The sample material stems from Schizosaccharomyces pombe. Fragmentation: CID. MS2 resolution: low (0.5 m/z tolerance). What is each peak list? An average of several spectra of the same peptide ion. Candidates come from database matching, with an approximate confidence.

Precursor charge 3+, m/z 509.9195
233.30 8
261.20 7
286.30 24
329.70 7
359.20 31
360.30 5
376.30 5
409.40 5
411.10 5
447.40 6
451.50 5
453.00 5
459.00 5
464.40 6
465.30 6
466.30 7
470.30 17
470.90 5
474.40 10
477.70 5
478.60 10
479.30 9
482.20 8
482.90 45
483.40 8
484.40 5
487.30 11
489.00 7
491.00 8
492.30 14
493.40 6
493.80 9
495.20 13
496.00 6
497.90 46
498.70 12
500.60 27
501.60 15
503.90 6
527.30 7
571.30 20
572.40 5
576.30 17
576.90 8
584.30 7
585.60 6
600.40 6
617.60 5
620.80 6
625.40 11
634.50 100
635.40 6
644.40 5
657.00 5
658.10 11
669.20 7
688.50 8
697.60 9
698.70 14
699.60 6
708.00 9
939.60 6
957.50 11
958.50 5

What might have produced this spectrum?
LFTLHEESPDPSR (0.99)

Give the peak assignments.
359.20 [y3 +PSR]; 571.30 [y5 +PD]; 286.30 [y5^2]; 329.70 [y6^2 +S]; 527.30 [y9^2 +HEE]; 634.50 [y11^2 +TL]; 708.00 [y12^2 +F]; 261.20 [b2 +LF]; 957.50 [b8]; 479.30 [b8^2]; 470.30 [b8-H2O^2]; 576.30 [b10-H2O^2]; 360.30 [y3 iso1]; 572.40 [y5 iso1]; 958.50 [b8 iso1]

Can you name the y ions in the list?
y3, y5, y6, y9, y11 and y12.

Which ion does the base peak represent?
m/z 634.50 represents y11^2, namely the last 11 residues (TLHEESPDPSR), charge 2+.

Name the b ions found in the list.
b2 and b8.

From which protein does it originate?
Transcriptional repressor tup11 (tup11, Q09715), residues 347 to 359.